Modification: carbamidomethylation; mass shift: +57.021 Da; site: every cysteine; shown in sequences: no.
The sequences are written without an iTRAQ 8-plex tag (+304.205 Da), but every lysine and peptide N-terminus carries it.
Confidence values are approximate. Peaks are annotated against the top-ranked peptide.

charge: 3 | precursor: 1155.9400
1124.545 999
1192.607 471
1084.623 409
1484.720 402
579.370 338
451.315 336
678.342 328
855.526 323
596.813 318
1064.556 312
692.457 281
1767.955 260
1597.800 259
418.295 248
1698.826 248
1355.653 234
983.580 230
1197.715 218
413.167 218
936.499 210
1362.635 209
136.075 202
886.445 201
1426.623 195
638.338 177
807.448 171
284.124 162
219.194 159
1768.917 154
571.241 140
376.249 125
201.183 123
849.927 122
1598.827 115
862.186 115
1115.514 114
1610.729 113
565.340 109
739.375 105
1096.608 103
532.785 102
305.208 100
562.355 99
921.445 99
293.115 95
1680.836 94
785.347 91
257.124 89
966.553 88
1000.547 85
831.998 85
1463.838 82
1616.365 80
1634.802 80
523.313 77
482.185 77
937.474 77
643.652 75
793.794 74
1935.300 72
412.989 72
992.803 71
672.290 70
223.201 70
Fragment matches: y(1)+ +K 451.315 | y(2)+ +Q 579.370 | y(3)+ +I 692.457 | y(4)+ +Y 855.526 | y(5)+ +Q 983.580 | y(6)+ +T 1084.623 | y(7)+ +L 1197.715 | y(13)+ 1767.955 | b(1)+ +L 418.295 | b(2)+ +M[Oxidation] 565.340 | b(4)+ +LE 807.448 | b(5)+ +E 936.499 | b(6)+ +Q 1064.556 | b(7)+ +Q 1192.607 | b(9)+ +YQ[Deamidated] 1484.720 | b(10)+ +L 1597.800 | b(11)+ +T 1698.826 | y(2)-NH3+ 562.355 | y(5)-NH3+ 966.553 | b(11)-H2O+ 1680.836 | int QQ 257.124 | int PDA 284.124 | int PDAE 413.167 | immonium Y 136.075
Rank 1: LM[Oxidation]LEEQQYQ[Deamidated]LTPDAESALTQYIQK, probability 99%
Modified residues: oxidation on M2 and deamidation on Q9; Molecular formula: C139[13C]14H245N35[15N]2O51S; Calculated monoisotopic mass: 3464.7846 Da; Error: +3.9 ppm; Intensity explained: 50%; Backbone bonds with an ion: 16 of 23; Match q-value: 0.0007; Protein's organism: Phaeodactylum tricornutum; Observed mass: 3464.798 Da

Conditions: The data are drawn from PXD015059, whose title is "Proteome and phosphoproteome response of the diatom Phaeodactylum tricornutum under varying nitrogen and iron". Species of origin: Phaeodactylum tricornutum. Sample conditions: material: cells. The digesting enzyme was trypsin. What were the spectra measured on? LTQ Orbitrap Velos.